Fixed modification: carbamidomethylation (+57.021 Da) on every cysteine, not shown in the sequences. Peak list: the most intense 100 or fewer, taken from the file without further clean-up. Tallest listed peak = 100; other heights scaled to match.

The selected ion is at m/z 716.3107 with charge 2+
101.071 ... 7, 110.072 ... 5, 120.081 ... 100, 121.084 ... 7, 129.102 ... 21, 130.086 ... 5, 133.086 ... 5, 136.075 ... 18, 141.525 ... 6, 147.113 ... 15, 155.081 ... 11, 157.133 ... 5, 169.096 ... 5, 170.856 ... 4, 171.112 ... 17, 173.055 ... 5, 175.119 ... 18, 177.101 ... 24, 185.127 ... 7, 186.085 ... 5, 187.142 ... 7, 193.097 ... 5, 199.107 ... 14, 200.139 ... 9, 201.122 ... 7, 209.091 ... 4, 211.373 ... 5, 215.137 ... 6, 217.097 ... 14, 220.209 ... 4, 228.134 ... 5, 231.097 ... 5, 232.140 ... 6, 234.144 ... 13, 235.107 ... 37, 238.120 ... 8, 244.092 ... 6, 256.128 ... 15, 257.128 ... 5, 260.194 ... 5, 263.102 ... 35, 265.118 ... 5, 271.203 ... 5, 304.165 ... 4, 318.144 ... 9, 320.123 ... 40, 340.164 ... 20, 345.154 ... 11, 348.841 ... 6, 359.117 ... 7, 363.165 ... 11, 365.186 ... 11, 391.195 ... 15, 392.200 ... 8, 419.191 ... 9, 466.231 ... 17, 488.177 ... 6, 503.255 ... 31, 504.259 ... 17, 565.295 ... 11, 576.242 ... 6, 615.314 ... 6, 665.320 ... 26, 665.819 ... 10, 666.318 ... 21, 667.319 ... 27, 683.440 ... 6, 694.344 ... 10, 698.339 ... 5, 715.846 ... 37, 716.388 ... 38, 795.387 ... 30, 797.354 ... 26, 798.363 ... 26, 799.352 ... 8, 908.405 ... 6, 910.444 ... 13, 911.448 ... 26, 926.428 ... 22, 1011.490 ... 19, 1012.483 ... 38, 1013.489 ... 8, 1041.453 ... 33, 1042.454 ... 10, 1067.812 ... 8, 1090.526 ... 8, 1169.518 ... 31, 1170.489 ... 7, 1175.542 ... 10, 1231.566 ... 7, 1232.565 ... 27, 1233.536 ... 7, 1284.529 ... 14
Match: FDGADMTEVTMSK
Confidence: confident, 99%
Not ruled out: none
Modified residues: none | Chemical formula: C59H94N14O23S2 | Error: +0.8 ppm | Explained intensity: 37% | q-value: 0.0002 | Order not fixed by the main ion series: none
Assignments: 120.081 [immonium F], 121.084 [immonium F isotope], 129.102 [y1-H2O], 130.086 [y1-NH3], 147.113 [y1], 234.144 [y2], 235.107 [a2], 244.092 [int DGA], 263.102 [b2], 320.123 [b3], 359.117 [int DGAD], 365.186 [y3], 466.231 [y4], 488.177 [b5-H2O], 565.295 [y5], 694.344 [y6], 795.387 [y7], 908.405 [y8-H2O], 926.428 [y8], 1041.453 [y9], 1042.454 [y9 isotope], 1169.518 [y11], 1284.529 [y12]
Probable co-eluting peptide: TPGYTLMYPSSGR, charge 2, m/z 715.34; its peaks: 175.119 [y1], 199.107 [b2], 232.140 [y2], 256.128 [b3], 419.191 [b4], 503.255 [y5], 666.318 [y6], 797.354 [y7], 910.444 [y8], 1011.490 [y9], 1231.566 [y11]

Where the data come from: The sample was taken from Marchantia polymorpha. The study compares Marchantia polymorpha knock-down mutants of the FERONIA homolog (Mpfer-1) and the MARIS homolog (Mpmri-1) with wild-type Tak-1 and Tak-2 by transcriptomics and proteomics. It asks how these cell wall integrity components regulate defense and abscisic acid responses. The sample: run type: fraction series; material: thallus with rhizoids; pooled conditions: Tak-1, Tak-2, Mpfer-1, Mpmri-1; extract: strong cation exchange fractionation; fraction: SCX fraction 6. The proteins underwent trypsin digestion. Which instrument and fragmentation? Q Exactive Plus and HCD.